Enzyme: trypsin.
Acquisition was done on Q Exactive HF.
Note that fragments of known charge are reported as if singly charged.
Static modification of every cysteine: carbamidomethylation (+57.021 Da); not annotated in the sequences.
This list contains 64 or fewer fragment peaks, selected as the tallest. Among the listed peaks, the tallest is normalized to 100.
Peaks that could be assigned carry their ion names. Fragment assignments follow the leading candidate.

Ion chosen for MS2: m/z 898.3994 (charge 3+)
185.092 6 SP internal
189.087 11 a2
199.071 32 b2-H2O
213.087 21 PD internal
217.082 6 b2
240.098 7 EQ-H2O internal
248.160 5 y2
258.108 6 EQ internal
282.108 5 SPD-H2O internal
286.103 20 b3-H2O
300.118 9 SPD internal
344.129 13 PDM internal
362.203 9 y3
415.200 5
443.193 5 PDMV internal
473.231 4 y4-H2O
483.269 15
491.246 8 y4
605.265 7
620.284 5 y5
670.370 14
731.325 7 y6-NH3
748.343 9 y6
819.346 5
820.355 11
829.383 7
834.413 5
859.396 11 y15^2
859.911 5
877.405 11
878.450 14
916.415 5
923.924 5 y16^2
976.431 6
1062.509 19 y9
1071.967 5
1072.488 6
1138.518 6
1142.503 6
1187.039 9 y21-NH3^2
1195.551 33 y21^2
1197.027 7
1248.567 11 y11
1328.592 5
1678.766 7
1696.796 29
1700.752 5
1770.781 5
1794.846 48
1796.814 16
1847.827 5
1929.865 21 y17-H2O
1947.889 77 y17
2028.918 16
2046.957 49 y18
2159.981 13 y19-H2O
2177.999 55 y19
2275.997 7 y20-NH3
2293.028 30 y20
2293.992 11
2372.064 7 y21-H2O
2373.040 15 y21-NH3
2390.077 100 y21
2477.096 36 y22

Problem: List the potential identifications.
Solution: DTSPDMVTERPSEGEGKEQEENTK (confidence 99%)

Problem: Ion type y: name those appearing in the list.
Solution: y2, y3, y4, y5, y6, y9, y11, y15, y16, y17, y18, y19, y20, y21 and y22.

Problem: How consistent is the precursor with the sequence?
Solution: Theoretical m/z = 898.3996, thus error = -0.2 ppm.

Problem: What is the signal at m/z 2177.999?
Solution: The ion y19 gives the peak at m/z 2177.999; it corresponds to the last 19 residues (MVTERPSEGEGKEQEENTK), charge 1+.